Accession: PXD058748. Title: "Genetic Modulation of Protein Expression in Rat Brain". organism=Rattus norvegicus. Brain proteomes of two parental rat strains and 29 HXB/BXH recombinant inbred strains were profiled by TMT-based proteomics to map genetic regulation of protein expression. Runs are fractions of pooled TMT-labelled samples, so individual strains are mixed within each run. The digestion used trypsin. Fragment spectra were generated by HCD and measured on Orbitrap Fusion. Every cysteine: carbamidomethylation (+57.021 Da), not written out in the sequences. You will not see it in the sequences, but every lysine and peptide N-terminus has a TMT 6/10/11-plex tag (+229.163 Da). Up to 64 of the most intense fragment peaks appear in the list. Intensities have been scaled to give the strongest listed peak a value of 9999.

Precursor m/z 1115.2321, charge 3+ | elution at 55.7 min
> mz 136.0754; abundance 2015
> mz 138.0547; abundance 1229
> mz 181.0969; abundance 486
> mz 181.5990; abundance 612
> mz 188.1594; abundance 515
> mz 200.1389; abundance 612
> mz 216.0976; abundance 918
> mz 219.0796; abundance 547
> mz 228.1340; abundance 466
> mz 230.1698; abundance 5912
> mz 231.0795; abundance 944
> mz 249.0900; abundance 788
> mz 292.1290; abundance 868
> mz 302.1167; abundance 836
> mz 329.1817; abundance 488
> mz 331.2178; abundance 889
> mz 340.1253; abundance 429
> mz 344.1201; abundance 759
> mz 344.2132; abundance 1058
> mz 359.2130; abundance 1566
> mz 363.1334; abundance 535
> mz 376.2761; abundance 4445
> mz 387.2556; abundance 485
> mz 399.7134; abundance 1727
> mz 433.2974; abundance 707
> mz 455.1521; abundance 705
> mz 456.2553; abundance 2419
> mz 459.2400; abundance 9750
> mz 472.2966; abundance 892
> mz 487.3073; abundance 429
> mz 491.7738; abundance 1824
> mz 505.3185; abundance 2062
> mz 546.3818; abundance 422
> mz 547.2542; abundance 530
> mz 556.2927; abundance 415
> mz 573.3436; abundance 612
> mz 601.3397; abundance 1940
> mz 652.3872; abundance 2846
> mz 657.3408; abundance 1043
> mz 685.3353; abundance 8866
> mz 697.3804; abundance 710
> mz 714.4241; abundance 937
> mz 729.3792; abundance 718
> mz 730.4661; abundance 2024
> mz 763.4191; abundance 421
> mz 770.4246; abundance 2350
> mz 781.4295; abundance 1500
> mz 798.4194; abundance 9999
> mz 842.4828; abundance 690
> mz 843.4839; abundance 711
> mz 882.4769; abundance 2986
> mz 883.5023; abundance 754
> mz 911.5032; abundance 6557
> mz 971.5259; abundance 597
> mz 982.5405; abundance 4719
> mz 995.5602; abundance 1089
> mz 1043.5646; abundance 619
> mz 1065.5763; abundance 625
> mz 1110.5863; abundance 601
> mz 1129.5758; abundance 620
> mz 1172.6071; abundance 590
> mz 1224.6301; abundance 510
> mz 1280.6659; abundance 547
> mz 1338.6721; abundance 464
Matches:
- NDPEILAM[Oxidation]TNLVSAYQNNDITEFEK, 99%
Modified residues: oxidation on M8 | Formula: C140[13C]8H233N33[15N]2O50S | Calculated mass: 3342.6695 Da | Explained intensity: 75% | Bond coverage: 17 of 24 | Protein: COP9 signalosome complex subunit 2 (Cops2, P61203) | Observed mass: 3342.674 Da
Fragment annotation: 136.08 -> Y immonium | 200.14 -> int(NL-28) | 216.10 -> int(TN) | 219.08 -> int(AM[Oxidation]) | 228.13 -> int(NL) | 230.17 -> tag ion | 231.08 -> int(M[Oxidation]T-18) | 249.09 -> int(M[Oxidation]T) | 292.13 -> int(YQ) | 329.18 -> int(TNL) | 344.12 -> int(NND) | 344.21 -> b_1 | 363.13 -> int(M[Oxidation]TN) | 376.28 -> y_1 | 459.24 -> b_2 | 487.31 -> y_2-18 | 505.32 -> y_2 | 556.29 -> b_3 | 652.39 -> y_3 | 657.34 -> a_4 | 685.34 -> b_4 | 763.42 -> y_4-18 | 770.42 -> a_5 | 781.43 -> y_4 | 798.42 -> b_5 | 882.48 -> y_5 | 883.50 -> a_6 | 911.50 -> b_6 | 982.54 -> b_7 | 995.56 -> y_6 | 1065.58 -> b_8-64 | 1110.59 -> y_7 | 1129.58 -> b_8 | 1224.63 -> y_8 | 1280.67 -> b_10-64 | 1338.67 -> y_9